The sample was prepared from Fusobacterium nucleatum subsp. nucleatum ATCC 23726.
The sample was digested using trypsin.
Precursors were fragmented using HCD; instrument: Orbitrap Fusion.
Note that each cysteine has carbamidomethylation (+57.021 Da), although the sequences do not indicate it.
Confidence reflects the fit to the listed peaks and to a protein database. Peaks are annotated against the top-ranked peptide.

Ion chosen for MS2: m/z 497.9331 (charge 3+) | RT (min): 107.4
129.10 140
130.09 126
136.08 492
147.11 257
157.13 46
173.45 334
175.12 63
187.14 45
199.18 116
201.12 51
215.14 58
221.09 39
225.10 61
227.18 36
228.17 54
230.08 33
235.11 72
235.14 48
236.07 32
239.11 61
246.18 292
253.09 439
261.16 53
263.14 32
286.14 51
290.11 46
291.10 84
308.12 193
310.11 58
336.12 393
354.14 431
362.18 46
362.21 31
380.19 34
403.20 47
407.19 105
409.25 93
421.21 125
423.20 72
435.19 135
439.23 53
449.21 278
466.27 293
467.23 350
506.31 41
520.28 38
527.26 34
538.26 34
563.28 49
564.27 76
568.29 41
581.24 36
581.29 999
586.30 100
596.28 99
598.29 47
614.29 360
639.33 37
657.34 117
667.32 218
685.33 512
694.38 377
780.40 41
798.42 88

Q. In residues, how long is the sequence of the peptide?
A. Length: 13 residues.

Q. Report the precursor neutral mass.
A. 1490.777 Da = 3 × (m/z − 1.00728).

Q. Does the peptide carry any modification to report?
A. None to report.

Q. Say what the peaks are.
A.
y1 147.11
y2 246.18
y3 409.25
y4 466.27
y5 581.29
y6 694.38
b2 253.09
b3 354.14
b4 467.23
b5 614.29
b6 685.33
b7 798.42
y1-H2O 129.10
y1-NH3 130.09
y2-H2O 228.17
y5-H2O 563.28
y5-NH3 564.27
b4-H2O 449.21
b5-H2O 596.28
b6-H2O 667.32
b7-H2O 780.40
a2 225.10
a4 439.23
a5 586.30
a6 657.34
int TL-CO 187.14
int LI-CO 199.18
int TL 215.14
int GY 221.09
int LI 227.18
int YV-CO 235.14
int HT 239.11
int LF 261.16
int YV 263.14
int IDG 286.14
int DGY 336.12
int TLF 362.21
int DGYV 435.19
immonium Y 136.08

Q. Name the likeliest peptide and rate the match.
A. DHTLFALIDGYVK
How sure: high

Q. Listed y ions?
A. y1, y2, y3, y4, y5 and y6.